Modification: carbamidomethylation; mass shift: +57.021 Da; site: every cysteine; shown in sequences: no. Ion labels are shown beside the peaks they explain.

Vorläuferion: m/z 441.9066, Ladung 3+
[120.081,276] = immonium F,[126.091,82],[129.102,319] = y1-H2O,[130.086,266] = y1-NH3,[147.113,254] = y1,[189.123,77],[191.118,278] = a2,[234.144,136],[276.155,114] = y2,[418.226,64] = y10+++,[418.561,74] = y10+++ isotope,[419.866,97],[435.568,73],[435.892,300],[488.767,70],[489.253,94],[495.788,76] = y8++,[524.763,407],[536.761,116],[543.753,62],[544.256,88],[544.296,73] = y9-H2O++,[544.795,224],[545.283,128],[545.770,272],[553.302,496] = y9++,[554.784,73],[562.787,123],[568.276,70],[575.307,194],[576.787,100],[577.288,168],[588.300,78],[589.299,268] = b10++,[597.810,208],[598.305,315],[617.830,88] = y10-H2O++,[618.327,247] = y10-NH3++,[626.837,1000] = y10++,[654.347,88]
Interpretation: AFDRITTRSEK [99%]
Calculated mass: 1322.6943 Da; Precursor error: +2.8 ppm; Explained intensity: 52%; From protein: Eukaryotic translation initiation factor 3 subunit D (EIF3D, O15371); Location: 205-215; Taxon: Homo sapiens; Residues whose order the peaks leave open: R4-S9

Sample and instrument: This sample is of Homo sapiens origin. Cleaved with trypsin. Fragmentation technique: HCD.